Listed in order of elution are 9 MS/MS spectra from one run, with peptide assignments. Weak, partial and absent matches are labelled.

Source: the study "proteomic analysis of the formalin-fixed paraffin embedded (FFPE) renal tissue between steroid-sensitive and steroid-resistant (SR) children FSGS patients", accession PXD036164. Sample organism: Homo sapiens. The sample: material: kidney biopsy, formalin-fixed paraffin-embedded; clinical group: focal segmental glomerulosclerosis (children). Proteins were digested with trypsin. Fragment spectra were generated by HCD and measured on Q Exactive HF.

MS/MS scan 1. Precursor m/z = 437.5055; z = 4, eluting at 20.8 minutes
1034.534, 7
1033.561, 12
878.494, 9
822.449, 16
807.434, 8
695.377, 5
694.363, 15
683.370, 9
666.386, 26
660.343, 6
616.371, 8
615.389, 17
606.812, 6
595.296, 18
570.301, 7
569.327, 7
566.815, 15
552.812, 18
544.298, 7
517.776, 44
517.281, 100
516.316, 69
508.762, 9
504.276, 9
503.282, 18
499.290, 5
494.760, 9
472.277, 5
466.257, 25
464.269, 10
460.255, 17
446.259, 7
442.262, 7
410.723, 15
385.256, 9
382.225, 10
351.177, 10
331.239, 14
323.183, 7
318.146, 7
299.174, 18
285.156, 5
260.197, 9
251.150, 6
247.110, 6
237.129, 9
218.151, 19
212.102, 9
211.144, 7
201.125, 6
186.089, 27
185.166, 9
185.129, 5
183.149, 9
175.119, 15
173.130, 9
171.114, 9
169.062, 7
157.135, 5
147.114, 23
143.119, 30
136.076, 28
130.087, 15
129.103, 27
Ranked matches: {"GGVHLTK(+14.02)DPNVVGQLAK": "70%", "GGVHLTKD(+14.02)PNVVGQLAK": "20%"}
Protein match: Succinate--CoA ligase [GDP-forming] subunit beta, mitochondrial (SUCLG2, Q96I99)
Fragment ions, assuming the first:
m/z 129.103: y1-H2O
m/z 130.087: y1-NH3
m/z 147.114: y1
m/z 201.125: y2-NH3
m/z 218.151: y2
m/z 285.156: internal VGQ
m/z 299.174: internal GQL
m/z 323.183: a4
m/z 331.239: y3
m/z 351.177: b4
m/z 442.262: y4-NH3
m/z 446.259: b5-H2O
m/z 460.255: b9++
m/z 464.269: b5
m/z 472.277: internal LTK(+14.02)D
m/z 499.290: y5-NH3
m/z 508.762: b10-NH3++
m/z 516.316: y5
m/z 517.281: b10++
m/z 566.815: b11++
m/z 615.389: y6
m/z 822.449: b8
m/z 1033.561: b10

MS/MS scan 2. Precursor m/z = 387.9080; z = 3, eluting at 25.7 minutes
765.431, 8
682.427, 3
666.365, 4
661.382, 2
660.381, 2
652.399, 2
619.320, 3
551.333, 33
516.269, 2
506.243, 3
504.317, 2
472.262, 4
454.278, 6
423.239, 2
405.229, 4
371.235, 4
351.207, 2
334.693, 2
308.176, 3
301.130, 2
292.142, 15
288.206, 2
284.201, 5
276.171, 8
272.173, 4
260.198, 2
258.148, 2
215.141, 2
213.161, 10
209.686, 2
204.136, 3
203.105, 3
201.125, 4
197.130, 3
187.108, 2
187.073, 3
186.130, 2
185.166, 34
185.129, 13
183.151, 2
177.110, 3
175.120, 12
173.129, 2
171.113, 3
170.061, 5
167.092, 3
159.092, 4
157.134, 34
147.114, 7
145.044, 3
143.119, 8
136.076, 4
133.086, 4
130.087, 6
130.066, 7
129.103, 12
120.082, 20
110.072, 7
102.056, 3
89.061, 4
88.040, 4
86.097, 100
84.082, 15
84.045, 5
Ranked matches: {"LVAIVDPH(+57.02)IK": "90%"}
Modified residues: carbamidomethylation on H8; Precursor error: +9.0 ppm; Share of listed intensity explained: 70%; Cleavages seen: 8 of 9; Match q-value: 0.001; Protein match: Neutral alpha-glucosidase AB (GANAB, Q14697); Order not shown by the fragments: L1-V2
Fragment ions:
m/z 84.082: immonium K-NH3
m/z 86.097: immonium L/I
m/z 88.040: immonium D
m/z 110.072: immonium H
m/z 129.103: y1-H2O
m/z 130.087: y1-NH3
m/z 143.119: internal VA-CO
m/z 147.114: y1
m/z 157.134: internal AI-CO
m/z 171.113: internal VA
m/z 185.129: internal AI
m/z 185.166: a2
m/z 213.161: b2
m/z 260.198: y2
m/z 276.171: y4++
m/z 284.201: b3
m/z 292.142: internal PH(+57.02)
m/z 308.176: internal H(+57.02)I
m/z 405.229: internal PH(+57.02)I
m/z 454.278: y3
m/z 506.243: internal VDPH(+57.02)
m/z 551.333: y4
m/z 666.365: y5
m/z 765.431: y6

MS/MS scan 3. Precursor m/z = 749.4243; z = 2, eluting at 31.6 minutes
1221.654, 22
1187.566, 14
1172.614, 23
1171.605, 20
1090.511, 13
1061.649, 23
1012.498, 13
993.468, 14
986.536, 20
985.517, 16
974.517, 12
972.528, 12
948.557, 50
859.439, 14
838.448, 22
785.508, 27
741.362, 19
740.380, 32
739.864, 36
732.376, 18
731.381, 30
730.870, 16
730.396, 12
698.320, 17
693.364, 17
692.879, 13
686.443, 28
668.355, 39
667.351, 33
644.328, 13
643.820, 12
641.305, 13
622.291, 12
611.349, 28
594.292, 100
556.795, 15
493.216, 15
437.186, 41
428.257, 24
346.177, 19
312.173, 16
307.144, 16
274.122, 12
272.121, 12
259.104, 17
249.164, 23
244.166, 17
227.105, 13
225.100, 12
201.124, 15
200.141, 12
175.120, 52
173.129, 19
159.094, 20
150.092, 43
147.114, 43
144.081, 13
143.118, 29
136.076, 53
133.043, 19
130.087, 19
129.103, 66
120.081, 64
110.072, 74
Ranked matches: {"LYC(+57.02)IYVAIGQK(+14.02)R": "85%"}
Modified residues: carbamidomethylation on C3 and methylation on K11; Precursor error: +11.1 ppm; Share of listed intensity explained: 25%; Cleavages seen: 7 of 11; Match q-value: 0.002; Protein match: ATP synthase F(1) complex subunit alpha, mitochondrial (ATP5F1A, P25705); Order not shown by the fragments: A7-K11
Fragment ions:
m/z 133.043: immonium C(cam)
m/z 136.076: immonium Y
m/z 175.120: y1
m/z 249.164: a2
m/z 428.257: y3-NH3
m/z 437.186: b3
m/z 611.349: y10++
m/z 686.443: y6
m/z 692.879: y11++
m/z 785.508: y7
m/z 948.557: y8
m/z 1061.649: y9
m/z 1221.654: y10

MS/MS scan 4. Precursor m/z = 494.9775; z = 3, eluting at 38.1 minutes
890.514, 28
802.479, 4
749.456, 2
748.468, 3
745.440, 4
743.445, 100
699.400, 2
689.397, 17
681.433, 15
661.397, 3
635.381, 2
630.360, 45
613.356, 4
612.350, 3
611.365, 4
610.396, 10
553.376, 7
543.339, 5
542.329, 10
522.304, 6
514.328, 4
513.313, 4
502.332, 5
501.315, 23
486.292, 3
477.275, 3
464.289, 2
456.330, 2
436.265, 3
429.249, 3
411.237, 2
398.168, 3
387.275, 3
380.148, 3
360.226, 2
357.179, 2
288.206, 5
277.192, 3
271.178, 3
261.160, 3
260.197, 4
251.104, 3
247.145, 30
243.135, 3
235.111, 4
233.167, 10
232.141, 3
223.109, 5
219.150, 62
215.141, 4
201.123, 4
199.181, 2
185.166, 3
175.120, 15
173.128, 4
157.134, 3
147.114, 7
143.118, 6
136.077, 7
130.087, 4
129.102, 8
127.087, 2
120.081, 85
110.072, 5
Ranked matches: {"K(+14.02)QGTIFLAGPPLVK": "90%"}
Modified residues: methylation on K1; Precursor error: +9.2 ppm; Share of listed intensity explained: 28%; Cleavages seen: 9 of 13; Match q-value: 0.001; Protein match: Methylcrotonoyl-CoA carboxylase beta chain, mitochondrial (MCCC2, Q9HCC0); Order not shown by the fragments: K1-Q2, G3-T4, P11-V13
Fragment ions:
m/z 120.081: immonium F
m/z 127.087: b2-H2O++
m/z 129.102: y1-H2O
m/z 130.087: y1-NH3
m/z 147.114: y1
m/z 271.178: b2
m/z 277.192: y5++
m/z 411.237: b4-H2O
m/z 429.249: b4
m/z 456.330: y4
m/z 542.329: b5
m/z 553.376: y5
m/z 610.396: y6
m/z 681.433: y7
m/z 689.397: b6
m/z 802.479: b7

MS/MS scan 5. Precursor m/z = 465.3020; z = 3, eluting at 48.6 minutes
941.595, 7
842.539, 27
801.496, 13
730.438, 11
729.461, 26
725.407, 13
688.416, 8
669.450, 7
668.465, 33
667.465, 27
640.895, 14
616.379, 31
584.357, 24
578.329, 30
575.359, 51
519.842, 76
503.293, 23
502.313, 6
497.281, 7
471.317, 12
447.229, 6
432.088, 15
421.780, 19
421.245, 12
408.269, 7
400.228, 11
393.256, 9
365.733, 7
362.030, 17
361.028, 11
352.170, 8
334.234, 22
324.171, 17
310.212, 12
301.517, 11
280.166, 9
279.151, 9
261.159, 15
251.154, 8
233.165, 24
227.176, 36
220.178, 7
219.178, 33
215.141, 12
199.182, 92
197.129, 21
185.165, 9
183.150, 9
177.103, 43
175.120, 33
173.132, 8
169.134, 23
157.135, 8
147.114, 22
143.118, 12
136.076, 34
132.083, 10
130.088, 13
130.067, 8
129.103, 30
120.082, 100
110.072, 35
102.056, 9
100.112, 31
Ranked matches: {"LLEPVLLLGK(+14.02)ER": "65%", "LLEPVLLLGKE(+14.02)R": "20%"}
Protein match: Small ribosomal subunit protein uS9 (RPS16, P62249)
Fragment ions, assuming the first:
m/z 102.056: immonium E
m/z 175.120: y1
m/z 199.182: a2
m/z 227.176: b2
m/z 310.212: internal PVL
m/z 421.780: y7++
m/z 471.317: y8++
m/z 503.293: y4
m/z 519.842: y9++
m/z 575.359: y10-H2O++
m/z 584.357: y10++
m/z 616.379: y5
m/z 640.895: y11++
m/z 729.461: y6
m/z 842.539: y7

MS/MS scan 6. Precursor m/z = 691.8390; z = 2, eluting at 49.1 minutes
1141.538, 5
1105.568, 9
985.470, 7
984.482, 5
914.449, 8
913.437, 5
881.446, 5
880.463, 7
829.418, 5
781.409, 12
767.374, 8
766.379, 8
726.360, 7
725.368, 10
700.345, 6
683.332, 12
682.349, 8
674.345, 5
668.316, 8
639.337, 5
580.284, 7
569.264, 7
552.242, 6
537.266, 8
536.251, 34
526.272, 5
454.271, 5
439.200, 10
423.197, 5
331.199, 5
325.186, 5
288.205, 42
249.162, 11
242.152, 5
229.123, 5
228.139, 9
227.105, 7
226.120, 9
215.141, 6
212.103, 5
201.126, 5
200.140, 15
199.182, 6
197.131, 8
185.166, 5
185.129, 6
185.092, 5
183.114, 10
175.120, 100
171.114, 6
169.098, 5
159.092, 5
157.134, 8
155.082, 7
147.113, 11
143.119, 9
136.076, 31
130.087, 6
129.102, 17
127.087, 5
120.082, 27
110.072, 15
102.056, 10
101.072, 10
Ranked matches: {"QVETELFPC(+47.98)LR": "90%"}
Modified residues: trioxidation on C9; Precursor error: +6.3 ppm; Share of listed intensity explained: 44%; Cleavages seen: 6 of 10; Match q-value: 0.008; Order not shown by the fragments: Q1-V2, E3-L6
Fragment ions:
m/z 101.072: a1
m/z 102.056: immonium E
m/z 120.082: immonium F
m/z 175.120: y1
m/z 200.140: a2
m/z 228.139: b2
m/z 288.205: y2
m/z 439.200: y3
m/z 536.251: y4
m/z 569.264: b5-H2O
m/z 682.349: b6-H2O
m/z 683.332: y5
m/z 700.345: b6
m/z 829.418: b7-H2O

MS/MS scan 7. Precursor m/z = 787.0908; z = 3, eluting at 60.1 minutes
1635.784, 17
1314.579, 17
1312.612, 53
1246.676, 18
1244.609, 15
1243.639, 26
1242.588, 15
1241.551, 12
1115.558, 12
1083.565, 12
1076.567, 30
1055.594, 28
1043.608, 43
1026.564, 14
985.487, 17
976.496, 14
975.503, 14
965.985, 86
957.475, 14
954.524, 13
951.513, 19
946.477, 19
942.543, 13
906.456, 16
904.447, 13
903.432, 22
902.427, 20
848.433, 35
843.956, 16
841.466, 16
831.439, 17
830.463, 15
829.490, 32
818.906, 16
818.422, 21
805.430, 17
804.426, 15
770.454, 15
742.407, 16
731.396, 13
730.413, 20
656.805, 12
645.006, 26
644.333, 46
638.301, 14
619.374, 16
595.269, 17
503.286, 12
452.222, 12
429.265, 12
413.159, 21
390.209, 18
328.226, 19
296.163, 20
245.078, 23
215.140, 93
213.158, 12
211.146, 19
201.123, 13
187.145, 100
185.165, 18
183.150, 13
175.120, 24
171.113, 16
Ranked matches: {"TIITPPTPIIPDDHPLWMSSK": "90%"}
Modified residues: none; Precursor error: +9.0 ppm; Share of listed intensity explained: 36%; Cleavages seen: 9 of 20; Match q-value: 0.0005; Protein match: Glycine amidinotransferase, mitochondrial (GATM, P50440); Peptide ends: one end was not made by the enzyme; Order not shown by the fragments: T1-I2, P5-T7, P8-I10, P11-D13, P15-L16, M18-K21
Fragment ions:
m/z 187.145: a2
m/z 215.140: b2
m/z 296.163: internal TPP
m/z 328.226: b3
m/z 429.265: b4
m/z 452.222: y4
m/z 638.301: y5
m/z 656.805: y11++
m/z 818.422: y14++
m/z 848.433: y7
m/z 954.524: b17++
m/z 957.475: y17-NH3++
m/z 965.985: y17++
m/z 985.487: y8
m/z 1312.612: y11

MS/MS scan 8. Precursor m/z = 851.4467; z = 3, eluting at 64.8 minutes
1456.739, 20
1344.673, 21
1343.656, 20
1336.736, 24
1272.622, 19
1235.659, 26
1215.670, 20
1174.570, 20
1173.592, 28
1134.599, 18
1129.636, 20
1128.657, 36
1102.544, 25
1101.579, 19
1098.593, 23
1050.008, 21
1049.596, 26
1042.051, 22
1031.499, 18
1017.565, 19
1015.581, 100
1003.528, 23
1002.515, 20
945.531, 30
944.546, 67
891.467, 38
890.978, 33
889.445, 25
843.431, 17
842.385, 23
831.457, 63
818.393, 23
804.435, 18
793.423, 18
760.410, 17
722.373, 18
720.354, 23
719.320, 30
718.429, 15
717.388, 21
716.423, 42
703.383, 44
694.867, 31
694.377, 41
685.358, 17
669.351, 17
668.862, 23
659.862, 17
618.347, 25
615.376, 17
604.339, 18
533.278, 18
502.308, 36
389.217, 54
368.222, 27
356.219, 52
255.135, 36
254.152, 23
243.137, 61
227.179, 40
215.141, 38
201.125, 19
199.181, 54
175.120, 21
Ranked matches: {"LLEVSDDPQVLAVAAH(+57.02)DVGEYVR": "35%"}
Fragment ions:
m/z 175.120: y1
m/z 199.181: a2
m/z 227.179: b2
m/z 356.219: b3
m/z 720.354: y13-NH3++
m/z 722.373: y6
m/z 890.978: y16++
m/z 1031.499: y8
m/z 1050.008: b20-NH3++
m/z 1102.544: y9
m/z 1272.622: y11
m/z 1343.656: y12
m/z 1456.739: y13

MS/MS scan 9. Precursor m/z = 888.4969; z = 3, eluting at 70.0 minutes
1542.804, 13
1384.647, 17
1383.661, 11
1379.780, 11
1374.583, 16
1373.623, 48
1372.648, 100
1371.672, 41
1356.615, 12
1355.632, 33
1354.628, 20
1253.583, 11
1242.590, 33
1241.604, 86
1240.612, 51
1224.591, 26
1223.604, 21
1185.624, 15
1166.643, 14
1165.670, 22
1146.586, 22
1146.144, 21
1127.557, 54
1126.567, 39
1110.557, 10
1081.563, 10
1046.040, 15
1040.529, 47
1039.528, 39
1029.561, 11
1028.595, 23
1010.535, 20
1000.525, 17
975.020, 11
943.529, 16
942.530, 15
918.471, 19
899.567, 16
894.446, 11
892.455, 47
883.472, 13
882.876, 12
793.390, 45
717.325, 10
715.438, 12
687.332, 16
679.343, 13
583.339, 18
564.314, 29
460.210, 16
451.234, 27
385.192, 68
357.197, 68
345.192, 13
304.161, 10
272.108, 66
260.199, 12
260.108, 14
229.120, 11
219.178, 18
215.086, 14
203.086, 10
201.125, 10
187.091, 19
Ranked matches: {"SK(+14.02)DDQVTVIGAGVTLHEALAAAELLK": "55%", "SKD(+14.02)DQVTVIGAGVTLHEALAAAELLK": "15%", "SKDD(+14.02)QVTVIGAGVTLHEALAAAELLK": "15%"}
Protein match: Transketolase (TKT, P29401)
Fragment ions, assuming the first:
m/z 260.199: y2
m/z 451.234: internal LHEA
m/z 460.210: b4
m/z 583.339: y11++
m/z 687.332: b6
m/z 715.438: y7
m/z 899.567: y9
m/z 918.471: b18++
m/z 975.020: b19++
m/z 1000.525: b9
m/z 1010.535: b20++
m/z 1028.595: y10
m/z 1039.528: b10-H2O
m/z 1040.529: b10-NH3
m/z 1046.040: b21++
m/z 1081.563: b22++
m/z 1165.670: y11
m/z 1185.624: b12
m/z 1379.780: y13